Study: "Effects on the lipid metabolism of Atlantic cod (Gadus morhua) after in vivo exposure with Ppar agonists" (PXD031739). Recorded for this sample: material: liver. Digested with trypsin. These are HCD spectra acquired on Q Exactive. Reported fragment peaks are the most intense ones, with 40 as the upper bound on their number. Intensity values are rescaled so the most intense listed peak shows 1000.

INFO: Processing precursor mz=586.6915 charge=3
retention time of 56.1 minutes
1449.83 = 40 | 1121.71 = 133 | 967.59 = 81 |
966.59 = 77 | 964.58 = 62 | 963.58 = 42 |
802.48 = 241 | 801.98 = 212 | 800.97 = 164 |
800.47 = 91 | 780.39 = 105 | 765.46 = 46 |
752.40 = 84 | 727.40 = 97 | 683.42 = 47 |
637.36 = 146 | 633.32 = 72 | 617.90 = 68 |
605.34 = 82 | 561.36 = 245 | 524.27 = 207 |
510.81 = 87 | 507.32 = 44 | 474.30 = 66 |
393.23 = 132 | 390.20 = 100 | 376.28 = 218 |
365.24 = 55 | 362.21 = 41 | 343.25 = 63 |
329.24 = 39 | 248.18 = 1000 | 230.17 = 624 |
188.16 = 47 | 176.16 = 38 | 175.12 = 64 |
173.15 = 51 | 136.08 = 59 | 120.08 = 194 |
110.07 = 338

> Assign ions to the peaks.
{"y1 +K(+229.16)": 376.28, "y6": 1121.71, "y6++": 561.36, "y7++ +L": 617.90, "y8++ +M": 683.42, "b1 +(+229.16)-Y": 393.23, "b2 +M": 524.27, "b3 +L": 637.36, "a1": 365.24, "imm(F)": 120.08, "imm(Y)": 136.08, "whole tag": 230.17}

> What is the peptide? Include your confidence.
#1 (+229.16)-YMLPSGFK(+229.16)K(+229.16) [99%]

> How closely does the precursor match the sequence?
The computed m/z is 586.6912; the error is therefore +0.5 ppm.

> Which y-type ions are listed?
y1, y6, y7 and y8.

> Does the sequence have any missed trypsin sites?
Yes; the enzyme missed 1, after K8.

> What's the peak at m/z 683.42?
The signal at m/z 683.42 is annotated y8++: the last 8 residues (MLPSGFKK), charge 2+.